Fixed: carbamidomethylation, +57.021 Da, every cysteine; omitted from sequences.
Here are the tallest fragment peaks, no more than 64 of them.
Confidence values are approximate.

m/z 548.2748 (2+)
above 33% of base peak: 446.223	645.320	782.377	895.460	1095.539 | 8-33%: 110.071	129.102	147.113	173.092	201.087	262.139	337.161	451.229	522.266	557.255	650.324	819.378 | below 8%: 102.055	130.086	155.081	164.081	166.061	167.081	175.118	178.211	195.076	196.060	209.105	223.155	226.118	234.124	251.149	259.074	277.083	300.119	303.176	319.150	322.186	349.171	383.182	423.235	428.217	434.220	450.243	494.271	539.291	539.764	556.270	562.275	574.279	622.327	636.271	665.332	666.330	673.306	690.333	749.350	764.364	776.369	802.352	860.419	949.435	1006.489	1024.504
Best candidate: AEIHAQPSDK, 99%
Modified residues: none; Molecular formula: C46H74N14O17; Calculated mass: 1094.5356 Da; Mass error: -0.5 ppm; Neutral mass: 1094.535 Da
Peaks accounted for:
* 102.055 = imm E
* 110.071 = imm H
* 129.102 = y1-18
* 130.086 = y1-17
* 147.113 = y1
* 173.092 = a2
* 201.087 = b2
* 223.155 = internal-IH-28
* 226.118 = internal-QP
* 251.149 = internal-IH
* 262.139 = y2
* 300.119 = internal-PSD
* 322.186 = internal-IHA
* 337.161 = internal-HAQ
* 349.171 = y3
* 383.182 = y7-17^2
* 423.235 = a4
* 428.217 = y4-18
* 446.223 = y4
* 450.243 = internal-IHAQ
* 451.229 = b4
* 494.271 = a5
* 522.266 = b5
* 539.764 = precursor-17^2
* 556.270 = y5-18
* 557.255 = y5-17
* 574.279 = y5
* 622.327 = a6
* 645.320 = y6
* 650.324 = b6
* 764.364 = y7-18
* 782.377 = y7
* 895.460 = y8
* 949.435 = b9
* 1006.489 = y9-18
* 1024.504 = y9
* 1095.539 = precursor

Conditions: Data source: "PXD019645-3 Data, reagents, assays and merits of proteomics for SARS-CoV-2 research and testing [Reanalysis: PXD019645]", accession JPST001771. The sample: material: cells. Enzyme used for proteolysis: trypsin. The instrument in this experiment was Orbitrap Fusion Lumos.